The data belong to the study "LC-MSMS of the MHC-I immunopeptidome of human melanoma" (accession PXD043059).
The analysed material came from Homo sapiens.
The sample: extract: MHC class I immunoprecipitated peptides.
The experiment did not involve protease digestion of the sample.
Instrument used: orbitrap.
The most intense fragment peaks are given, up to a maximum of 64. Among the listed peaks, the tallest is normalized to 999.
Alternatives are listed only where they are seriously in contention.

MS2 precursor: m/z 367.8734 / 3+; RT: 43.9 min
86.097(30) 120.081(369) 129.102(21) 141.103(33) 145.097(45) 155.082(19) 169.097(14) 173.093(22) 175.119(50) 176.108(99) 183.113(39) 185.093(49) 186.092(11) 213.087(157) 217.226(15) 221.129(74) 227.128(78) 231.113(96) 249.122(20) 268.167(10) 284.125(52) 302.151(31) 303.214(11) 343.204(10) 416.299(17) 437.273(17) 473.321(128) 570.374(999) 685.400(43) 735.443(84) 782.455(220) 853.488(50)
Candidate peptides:
- FTAPDPGLKR (0.99)
Mods: none | Mass error: +0.5 ppm | Share of listed intensity explained: 88% | Taxon: Homo sapiens | Measured neutral mass: 1100.598 Da
Identified fragments:
86.097(30) [imm(L/I)] 120.081(369) [imm(F)] 129.102(21) [unknown] 141.103(33) [int AP-CO] 145.097(45) [int TA-CO] 155.082(19) [int PG] 169.097(14) [int AP] 173.093(22) [int TA] 175.119(50) [y1] 176.108(99) [unknown] 183.113(39) [unknown] 185.093(49) [int PD-CO] 186.092(11) [unknown] 213.087(157) [int PD] 217.226(15) [unknown] 221.129(74) [a2] 227.128(78) [unknown] 231.113(96) [b2-H2O] 249.122(20) [b2] 268.167(10) [int PGL] 284.125(52) [int APD] 302.151(31) [b3-H2O] 303.214(11) [y2] 343.204(10) [y6(2+)] 416.299(17) [y3] 437.273(17) [unknown] 473.321(128) [y4] 570.374(999) [y5] 685.400(43) [y6] 735.443(84) [unknown] 782.455(220) [y7] 853.488(50) [y8]